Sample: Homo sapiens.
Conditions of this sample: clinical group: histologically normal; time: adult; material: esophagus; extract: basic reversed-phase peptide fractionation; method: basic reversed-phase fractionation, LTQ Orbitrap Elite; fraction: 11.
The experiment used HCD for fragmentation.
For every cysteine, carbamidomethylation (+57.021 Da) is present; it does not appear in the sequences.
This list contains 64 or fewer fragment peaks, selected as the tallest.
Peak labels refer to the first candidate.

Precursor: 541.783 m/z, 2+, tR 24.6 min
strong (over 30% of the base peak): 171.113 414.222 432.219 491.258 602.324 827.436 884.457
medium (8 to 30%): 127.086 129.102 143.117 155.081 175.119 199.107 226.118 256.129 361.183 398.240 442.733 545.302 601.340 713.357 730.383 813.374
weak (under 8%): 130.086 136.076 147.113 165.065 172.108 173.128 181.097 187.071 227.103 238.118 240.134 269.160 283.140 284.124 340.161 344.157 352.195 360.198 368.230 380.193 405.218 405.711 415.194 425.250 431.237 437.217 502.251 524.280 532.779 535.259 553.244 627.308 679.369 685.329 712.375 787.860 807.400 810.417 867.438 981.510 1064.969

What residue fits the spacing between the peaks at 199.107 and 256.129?
The interval measures 57.022 and matches glycine (G), residue mass 57.021.

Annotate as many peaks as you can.
175.12 (y1); 361.18 (y3); 432.22 (y4); 545.30 (y5); 602.32 (y6); 730.38 (y7); 827.44 (y8); 414.22 (y8++); 884.46 (y9); 442.73 (y9++); 981.51 (y10); 491.26 (y10++); 199.11 (b2); 256.13 (b3); 344.16 (y3-NH3); 415.19 (y4-NH3); 713.36 (y7-NH3); 810.42 (y8-NH3); 405.71 (y8-NH3++); 867.44 (y9-NH3); 181.10 (b2-H2O); 238.12 (b3-H2O); 171.11 (a2); 532.78 (prec-H2O++); 127.09 (internal PG-CO); 155.08 (internal PG); 187.07 (internal GQ(deam)); 226.12 (internal PQ); 283.14 (internal GPQ); 340.16 (internal GPQG); 380.19 (internal PGPQ); 437.22 (internal PGPQG); 524.28 (internal PQGIAG)

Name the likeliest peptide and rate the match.
TPGPQGIAGQ(deam)R, almost certain, 99%

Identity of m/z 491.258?
m/z 491.258 is assigned as y10++, that is, the last 10 residues (PGPQGIAGQR), charge 2+.

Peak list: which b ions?
b2 and b3.